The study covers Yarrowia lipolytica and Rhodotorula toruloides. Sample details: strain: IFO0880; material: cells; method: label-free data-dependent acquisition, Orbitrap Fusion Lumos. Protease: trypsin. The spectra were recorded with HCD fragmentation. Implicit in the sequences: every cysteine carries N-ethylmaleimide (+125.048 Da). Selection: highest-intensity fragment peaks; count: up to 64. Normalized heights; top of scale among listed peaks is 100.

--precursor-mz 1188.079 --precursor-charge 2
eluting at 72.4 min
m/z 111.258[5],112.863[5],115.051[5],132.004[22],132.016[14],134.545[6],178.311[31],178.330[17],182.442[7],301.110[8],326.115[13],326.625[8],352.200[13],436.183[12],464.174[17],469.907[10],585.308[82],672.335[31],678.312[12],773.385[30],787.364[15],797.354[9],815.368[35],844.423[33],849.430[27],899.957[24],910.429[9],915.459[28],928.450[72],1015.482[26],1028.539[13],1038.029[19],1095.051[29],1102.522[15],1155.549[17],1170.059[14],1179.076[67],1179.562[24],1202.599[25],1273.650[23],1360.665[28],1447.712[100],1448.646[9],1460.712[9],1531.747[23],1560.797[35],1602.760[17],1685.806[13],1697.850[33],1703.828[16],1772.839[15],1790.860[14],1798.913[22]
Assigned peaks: 585.308 -> y4, 672.335 -> y5 +S, 773.385 -> y6 +T, 844.423 -> y7 +A, 915.459 -> y8 +A, 1028.539 -> y9 +L, 1202.599 -> y11 +SS, 1273.650 -> y12 +A, 1360.665 -> y13 +S, 1447.712 -> y14 +S, 1560.797 -> y15 +L, 1697.850 -> y16 +H, 849.430 -> y16++, 1798.913 -> y17 +T, 899.957 -> y17++, 1038.029 -> y19++ +YL, 1095.051 -> y20++ +N, 301.110 -> b3 +ADN, 464.174 -> b4 +Y, 678.312 -> b6 +LT, 815.368 -> b7 +H, 928.450 -> b8 +L, 1015.482 -> b9 +S, 1102.522 -> b10 +S, 1460.712 -> b14, 1531.747 -> b15 +A, 1602.760 -> b16 +A, 1703.828 -> b17 +T, 1790.860 -> b18 +S, 797.354 -> b7-H2O, 910.429 -> b8-H2O, 1155.549 -> b11-H2O, 1685.806 -> b17-H2O, 1772.839 -> b18-H2O, 436.183 -> a4, 1179.076 -> precursor-H2O++, 1179.562 -> precursor-NH3++, 326.115 -> int. PC, 352.200 -> int. LTH
Best match: ADNYLTHLSSASSLAATSPCLK, probability 99%
Mods: only the fixed ones
Theoretical neutral mass: 2374.1475 Da
Explained intensity: 86%
Cleavages seen: 16 of 21
Residues whose order the peaks leave open: A1-D2, P19-K22